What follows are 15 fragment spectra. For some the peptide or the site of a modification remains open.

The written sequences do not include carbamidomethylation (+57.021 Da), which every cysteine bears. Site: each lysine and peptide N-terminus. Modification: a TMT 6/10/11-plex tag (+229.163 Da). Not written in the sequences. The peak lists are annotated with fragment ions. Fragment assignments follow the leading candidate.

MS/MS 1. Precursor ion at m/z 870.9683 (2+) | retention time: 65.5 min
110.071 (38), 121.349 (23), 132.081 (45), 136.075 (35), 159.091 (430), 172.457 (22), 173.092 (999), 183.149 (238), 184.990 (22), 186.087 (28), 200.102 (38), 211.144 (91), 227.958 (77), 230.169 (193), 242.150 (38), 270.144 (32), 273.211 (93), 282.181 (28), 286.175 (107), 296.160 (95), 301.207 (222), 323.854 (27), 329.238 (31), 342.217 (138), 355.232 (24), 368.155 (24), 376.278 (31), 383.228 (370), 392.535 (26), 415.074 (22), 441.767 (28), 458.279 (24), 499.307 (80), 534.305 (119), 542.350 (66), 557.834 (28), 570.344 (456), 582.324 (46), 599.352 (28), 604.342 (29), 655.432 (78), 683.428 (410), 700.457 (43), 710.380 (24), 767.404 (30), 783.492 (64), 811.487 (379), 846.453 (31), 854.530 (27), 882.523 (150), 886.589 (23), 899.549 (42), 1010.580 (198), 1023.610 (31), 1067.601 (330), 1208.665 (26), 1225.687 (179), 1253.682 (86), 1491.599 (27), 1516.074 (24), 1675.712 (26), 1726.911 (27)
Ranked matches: unassigned

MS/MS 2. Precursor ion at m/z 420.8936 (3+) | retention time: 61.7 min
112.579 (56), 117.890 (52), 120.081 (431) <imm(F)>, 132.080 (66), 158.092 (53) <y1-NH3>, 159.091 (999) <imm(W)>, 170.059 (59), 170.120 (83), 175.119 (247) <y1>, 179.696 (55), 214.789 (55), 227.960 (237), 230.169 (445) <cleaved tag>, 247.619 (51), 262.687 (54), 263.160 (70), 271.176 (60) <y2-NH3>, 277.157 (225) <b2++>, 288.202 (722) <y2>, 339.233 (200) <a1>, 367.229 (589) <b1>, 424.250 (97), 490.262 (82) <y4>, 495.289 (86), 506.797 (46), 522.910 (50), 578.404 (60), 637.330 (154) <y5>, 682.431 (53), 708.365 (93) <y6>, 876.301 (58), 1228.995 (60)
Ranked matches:
* HWAFSDIR - good
Theoretical neutral mass: 1259.6614 Da
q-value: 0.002
Protein's organism: Drosophila melanogaster
Residues whose order the peaks leave open: S5-D6

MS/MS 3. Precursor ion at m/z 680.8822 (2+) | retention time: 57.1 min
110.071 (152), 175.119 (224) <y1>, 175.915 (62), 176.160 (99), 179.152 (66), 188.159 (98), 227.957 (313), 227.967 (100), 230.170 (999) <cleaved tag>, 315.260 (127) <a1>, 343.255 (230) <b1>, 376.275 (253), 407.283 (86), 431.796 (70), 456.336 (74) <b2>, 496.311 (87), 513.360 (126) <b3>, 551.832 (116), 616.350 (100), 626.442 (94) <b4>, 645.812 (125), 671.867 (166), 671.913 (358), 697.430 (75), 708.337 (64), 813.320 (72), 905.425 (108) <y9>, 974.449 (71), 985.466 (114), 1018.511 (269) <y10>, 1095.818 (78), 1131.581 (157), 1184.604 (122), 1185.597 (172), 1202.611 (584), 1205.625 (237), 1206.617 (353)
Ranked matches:
* IIGLGNGTACR - good
Theoretical neutral mass: 1359.7496 Da
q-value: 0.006
Protein's organism: Drosophila melanogaster
Residues whose order the peaks leave open: G5-C10

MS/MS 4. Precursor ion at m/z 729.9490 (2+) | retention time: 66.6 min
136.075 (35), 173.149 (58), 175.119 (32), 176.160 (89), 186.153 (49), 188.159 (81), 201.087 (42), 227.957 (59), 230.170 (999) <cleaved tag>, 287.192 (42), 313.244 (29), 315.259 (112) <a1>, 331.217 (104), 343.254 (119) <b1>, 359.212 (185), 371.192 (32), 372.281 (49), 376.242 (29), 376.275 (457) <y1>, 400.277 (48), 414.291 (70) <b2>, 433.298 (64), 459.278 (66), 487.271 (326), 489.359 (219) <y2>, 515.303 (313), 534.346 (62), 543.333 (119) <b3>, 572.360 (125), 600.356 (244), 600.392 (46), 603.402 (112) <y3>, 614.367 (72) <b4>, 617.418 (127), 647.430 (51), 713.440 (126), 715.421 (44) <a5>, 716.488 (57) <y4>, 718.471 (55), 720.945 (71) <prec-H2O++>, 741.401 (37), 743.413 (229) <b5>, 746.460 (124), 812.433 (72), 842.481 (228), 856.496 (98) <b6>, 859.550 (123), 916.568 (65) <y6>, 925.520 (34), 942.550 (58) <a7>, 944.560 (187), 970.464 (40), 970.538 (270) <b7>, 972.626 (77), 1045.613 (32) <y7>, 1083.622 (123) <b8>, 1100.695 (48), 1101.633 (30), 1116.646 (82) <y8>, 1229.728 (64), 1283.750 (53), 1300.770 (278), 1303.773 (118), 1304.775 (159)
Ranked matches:
* LAEAEINLK - firm
Theoretical neutral mass: 1457.8859 Da
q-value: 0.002
Residues whose order the peaks leave open: none
Further peaks fit a co-eluting peptide: EQILEQIK (2+), giving 487.271 = b2 | 600.356 = b3 | 617.418 = y3 | 713.440 = b4 | 746.460 = y4 | 842.481 = b5 | 972.626 = y6

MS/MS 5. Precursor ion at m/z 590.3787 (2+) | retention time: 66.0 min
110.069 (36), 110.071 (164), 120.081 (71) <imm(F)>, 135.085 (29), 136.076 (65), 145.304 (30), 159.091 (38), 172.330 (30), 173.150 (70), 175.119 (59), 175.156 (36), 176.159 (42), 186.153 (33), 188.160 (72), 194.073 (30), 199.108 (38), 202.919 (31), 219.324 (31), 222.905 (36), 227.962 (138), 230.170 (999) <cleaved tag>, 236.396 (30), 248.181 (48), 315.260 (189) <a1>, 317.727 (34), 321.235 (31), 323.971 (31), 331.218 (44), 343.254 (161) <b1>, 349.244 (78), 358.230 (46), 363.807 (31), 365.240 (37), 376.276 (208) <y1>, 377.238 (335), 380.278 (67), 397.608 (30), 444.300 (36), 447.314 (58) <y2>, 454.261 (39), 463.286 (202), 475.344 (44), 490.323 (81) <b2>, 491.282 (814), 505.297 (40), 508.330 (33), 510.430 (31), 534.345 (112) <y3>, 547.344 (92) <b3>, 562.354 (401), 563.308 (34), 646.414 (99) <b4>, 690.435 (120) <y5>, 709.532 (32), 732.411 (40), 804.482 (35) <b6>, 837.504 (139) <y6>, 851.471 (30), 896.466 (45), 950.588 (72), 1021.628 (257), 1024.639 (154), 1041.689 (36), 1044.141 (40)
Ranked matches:
* IFGVSAK - fair

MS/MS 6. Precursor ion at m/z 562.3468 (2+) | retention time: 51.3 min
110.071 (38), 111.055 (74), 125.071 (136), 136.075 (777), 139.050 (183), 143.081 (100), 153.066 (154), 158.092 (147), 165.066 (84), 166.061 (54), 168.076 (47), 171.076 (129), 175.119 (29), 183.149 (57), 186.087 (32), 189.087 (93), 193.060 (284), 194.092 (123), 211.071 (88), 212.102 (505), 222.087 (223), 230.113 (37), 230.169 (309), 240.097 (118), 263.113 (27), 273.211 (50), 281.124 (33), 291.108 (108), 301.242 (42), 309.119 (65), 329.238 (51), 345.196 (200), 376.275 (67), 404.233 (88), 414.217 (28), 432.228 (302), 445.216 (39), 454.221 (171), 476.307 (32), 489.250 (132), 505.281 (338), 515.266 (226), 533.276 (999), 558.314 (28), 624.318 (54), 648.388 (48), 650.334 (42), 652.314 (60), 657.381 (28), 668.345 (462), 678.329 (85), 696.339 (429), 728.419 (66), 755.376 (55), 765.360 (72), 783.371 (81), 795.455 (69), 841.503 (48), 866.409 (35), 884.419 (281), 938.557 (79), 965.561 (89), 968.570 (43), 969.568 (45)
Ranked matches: no confident match

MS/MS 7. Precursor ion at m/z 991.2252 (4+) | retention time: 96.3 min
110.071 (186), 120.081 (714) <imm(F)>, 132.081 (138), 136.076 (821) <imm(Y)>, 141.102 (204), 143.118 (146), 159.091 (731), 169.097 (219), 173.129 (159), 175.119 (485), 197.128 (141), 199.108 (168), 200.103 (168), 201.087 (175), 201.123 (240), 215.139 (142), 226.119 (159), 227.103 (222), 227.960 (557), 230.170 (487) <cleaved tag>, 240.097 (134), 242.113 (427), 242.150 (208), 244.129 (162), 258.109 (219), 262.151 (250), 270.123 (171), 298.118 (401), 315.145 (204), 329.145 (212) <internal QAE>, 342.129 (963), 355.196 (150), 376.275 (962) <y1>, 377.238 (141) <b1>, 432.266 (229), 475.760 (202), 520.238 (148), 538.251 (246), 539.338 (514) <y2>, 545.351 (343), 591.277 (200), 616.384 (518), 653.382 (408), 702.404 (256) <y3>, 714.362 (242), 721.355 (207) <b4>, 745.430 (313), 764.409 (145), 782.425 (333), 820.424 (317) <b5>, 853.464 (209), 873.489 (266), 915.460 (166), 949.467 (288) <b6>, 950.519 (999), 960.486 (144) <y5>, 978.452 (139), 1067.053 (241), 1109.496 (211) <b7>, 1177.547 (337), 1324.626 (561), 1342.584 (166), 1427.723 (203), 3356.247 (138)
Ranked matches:
* FPSCVECYSLTAQVLADQQQFTQAEEYYK - good
Theoretical neutral mass: 3960.8956 Da
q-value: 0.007
Protein's organism: Drosophila melanogaster
Residues whose order the peaks leave open: P2-C4, Y8-A24

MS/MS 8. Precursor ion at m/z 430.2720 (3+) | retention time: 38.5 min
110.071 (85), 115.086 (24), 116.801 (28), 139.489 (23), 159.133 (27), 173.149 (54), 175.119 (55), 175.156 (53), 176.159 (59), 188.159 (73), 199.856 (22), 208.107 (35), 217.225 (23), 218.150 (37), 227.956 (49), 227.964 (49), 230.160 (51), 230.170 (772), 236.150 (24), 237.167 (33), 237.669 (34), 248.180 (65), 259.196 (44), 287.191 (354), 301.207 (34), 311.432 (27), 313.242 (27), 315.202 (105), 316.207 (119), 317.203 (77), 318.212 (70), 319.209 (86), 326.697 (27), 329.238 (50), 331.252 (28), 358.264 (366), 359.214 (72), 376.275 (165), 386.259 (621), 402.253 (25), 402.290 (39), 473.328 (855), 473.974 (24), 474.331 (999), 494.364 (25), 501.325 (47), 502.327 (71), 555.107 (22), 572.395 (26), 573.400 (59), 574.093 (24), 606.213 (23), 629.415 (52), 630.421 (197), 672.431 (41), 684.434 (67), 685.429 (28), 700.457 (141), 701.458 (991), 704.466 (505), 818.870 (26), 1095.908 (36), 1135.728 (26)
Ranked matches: unknown

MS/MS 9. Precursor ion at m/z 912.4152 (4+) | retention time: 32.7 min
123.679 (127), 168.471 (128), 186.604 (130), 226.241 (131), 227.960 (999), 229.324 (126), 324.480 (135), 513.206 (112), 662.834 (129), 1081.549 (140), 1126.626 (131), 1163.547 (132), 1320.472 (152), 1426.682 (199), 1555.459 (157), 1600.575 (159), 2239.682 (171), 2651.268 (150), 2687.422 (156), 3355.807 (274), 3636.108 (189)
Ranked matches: none found

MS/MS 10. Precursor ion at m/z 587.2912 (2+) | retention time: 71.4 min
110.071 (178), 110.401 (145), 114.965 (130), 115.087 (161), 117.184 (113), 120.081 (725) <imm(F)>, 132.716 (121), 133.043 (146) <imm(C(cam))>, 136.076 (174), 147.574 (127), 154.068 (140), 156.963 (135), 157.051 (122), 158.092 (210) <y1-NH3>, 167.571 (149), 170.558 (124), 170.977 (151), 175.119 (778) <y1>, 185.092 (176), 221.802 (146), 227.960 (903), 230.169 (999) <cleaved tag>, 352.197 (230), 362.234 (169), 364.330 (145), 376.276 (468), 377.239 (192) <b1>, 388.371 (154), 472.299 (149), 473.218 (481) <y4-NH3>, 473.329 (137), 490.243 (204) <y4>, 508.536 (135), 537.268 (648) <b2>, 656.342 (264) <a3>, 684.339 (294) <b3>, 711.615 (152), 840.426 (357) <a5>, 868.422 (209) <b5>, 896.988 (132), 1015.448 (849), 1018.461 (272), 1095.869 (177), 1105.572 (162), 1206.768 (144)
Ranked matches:
* FCFPSMR - tentative

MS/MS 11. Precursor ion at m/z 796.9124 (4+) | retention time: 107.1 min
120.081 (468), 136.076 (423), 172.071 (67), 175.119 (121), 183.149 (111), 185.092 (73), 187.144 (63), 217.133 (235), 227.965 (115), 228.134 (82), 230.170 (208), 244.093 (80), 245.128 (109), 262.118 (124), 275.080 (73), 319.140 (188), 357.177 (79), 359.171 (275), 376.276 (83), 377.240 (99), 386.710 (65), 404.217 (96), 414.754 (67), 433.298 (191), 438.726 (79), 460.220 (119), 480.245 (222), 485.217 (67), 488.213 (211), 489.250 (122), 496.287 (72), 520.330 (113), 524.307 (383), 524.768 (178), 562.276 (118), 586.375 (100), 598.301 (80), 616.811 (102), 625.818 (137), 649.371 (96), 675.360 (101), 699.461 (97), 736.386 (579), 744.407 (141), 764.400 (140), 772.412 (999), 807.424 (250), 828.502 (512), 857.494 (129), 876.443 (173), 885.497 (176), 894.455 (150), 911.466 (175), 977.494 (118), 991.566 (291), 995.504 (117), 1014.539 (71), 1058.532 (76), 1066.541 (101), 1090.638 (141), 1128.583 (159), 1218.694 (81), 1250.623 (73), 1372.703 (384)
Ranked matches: unidentified

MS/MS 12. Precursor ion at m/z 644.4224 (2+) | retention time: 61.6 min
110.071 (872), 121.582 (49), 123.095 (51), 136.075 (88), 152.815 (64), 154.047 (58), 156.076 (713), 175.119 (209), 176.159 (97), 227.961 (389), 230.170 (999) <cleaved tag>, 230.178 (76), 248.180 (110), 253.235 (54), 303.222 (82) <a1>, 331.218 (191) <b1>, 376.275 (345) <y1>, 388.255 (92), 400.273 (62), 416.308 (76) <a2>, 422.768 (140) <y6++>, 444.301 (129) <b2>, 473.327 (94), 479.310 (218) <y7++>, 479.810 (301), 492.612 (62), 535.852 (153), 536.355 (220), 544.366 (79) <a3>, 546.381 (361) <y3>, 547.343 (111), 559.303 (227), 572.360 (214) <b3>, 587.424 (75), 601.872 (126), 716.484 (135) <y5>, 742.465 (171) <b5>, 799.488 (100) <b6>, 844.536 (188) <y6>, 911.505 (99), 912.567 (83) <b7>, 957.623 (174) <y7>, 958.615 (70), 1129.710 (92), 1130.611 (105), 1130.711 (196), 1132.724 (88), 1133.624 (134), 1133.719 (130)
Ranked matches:
* TLQAVGLK - fair

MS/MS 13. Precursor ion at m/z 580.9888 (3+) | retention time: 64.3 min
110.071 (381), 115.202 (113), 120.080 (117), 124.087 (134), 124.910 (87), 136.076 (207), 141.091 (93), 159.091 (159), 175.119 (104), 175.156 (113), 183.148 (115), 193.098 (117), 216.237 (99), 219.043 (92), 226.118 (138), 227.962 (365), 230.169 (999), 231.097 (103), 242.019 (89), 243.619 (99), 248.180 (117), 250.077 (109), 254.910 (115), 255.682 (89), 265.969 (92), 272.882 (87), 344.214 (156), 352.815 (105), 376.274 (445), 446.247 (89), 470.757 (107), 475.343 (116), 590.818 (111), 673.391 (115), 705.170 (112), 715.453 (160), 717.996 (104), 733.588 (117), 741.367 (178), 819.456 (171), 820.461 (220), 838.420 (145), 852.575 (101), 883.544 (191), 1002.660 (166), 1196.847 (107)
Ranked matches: not identified

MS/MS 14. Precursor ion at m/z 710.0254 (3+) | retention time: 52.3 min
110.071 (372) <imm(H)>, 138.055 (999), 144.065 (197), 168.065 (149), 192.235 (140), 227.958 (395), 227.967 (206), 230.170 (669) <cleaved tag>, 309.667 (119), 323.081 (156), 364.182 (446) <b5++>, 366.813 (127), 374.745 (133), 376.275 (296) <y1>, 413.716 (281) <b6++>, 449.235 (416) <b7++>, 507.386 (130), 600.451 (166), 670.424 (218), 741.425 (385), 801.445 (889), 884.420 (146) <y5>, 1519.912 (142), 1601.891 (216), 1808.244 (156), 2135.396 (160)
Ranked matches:
* SGTHDVAAIYCSCTK - good
Theoretical neutral mass: 2127.0495 Da
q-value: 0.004
Protein's organism: Drosophila melanogaster
Residues whose order the peaks leave open: S1-D5, A8-Y10, C11-T14

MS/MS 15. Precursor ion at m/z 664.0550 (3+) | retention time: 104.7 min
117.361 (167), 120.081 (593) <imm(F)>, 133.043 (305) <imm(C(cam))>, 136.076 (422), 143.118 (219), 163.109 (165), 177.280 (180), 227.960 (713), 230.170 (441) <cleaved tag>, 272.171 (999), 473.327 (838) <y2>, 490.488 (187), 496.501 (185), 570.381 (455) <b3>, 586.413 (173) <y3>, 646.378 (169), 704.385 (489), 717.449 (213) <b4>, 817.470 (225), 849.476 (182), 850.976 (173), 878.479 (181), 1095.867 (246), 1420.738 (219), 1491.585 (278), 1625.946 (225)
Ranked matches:
* NLLFCLIDADIPK - tentative

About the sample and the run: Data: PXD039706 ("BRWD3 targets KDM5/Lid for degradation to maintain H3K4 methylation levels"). The analysed material came from Drosophila melanogaster. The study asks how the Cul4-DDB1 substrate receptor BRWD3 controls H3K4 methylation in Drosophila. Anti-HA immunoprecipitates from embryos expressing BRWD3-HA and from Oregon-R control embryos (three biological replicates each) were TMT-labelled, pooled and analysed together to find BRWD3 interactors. Experimental condition: material: embryos; time: 18-24 h after egg laying; extract: anti-HA immunoprecipitation; mixed conditions: BRWD3-HA IP and Oregon-R control IP, 3 replicates each. Digestion enzyme: trypsin. Which instrument and fragmentation? Orbitrap Fusion and HCD.